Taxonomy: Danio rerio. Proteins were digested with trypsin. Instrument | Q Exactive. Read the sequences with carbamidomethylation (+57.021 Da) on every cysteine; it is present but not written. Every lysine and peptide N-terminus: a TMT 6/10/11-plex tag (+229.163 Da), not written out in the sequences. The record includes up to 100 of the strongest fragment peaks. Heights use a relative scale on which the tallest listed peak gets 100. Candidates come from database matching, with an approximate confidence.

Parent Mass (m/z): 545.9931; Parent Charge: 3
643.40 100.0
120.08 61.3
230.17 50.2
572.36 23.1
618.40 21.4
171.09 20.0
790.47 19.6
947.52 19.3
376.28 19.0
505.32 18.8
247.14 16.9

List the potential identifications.
QTLAFVEIEK (very high, 99%)

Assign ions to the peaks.
* 643.40 = b4
* 120.08 = imm. F
* 230.17 = cleaved tag
* 572.36 = b3
* 618.40 = y3
* 790.47 = b5
* 376.28 = y1
* 505.32 = y2
* 247.14 = internal-FV

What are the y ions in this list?
y1, y2 and y3.

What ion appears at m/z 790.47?
m/z 790.47 represents b5, namely the first 5 residues (QTLAF), charge 1+.

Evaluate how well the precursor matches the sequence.
The error is -4.5 ppm relative to the theoretical m/z of 545.9956.

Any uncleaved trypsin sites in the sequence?
The peptide contains none.